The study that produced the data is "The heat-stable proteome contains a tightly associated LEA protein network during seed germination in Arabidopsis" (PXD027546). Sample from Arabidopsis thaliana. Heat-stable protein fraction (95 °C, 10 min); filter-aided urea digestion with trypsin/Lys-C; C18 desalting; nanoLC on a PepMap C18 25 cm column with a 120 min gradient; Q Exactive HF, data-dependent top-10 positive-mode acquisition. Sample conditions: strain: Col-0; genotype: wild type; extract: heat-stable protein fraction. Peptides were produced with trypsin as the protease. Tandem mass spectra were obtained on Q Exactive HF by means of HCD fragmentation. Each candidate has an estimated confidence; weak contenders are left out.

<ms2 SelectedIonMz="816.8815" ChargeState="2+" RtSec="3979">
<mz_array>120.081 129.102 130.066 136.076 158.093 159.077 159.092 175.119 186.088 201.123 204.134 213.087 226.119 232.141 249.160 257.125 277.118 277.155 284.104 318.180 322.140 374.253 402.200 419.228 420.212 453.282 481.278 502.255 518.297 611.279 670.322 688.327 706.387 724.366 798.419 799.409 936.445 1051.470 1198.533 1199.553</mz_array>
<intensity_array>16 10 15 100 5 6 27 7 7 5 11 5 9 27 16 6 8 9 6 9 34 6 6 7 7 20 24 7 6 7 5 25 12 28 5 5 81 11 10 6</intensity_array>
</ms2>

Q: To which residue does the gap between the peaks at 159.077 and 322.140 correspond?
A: The difference is 163.063, which corresponds to tyrosine (Y), residue mass 163.063.

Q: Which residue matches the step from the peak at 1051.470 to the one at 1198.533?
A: The interval measures 147.063 and matches phenylalanine (F), residue mass 147.068.

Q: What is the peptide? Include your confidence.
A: SAYLFDPDIYTDGR
Certainty: confident, 99%

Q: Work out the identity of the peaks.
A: 120.081 = F immonium, 136.076 = Y immonium, 158.093 = y1-NH3, 159.077 = b2, 175.119 = y1, 213.087 = int. DP, 232.141 = y2, 249.160 = int. YL-CO, 277.155 = int. YL, 322.140 = b3, 611.279 = y5, 724.366 = y6, 936.445 = y8, 1051.470 = y9, 1198.533 = y10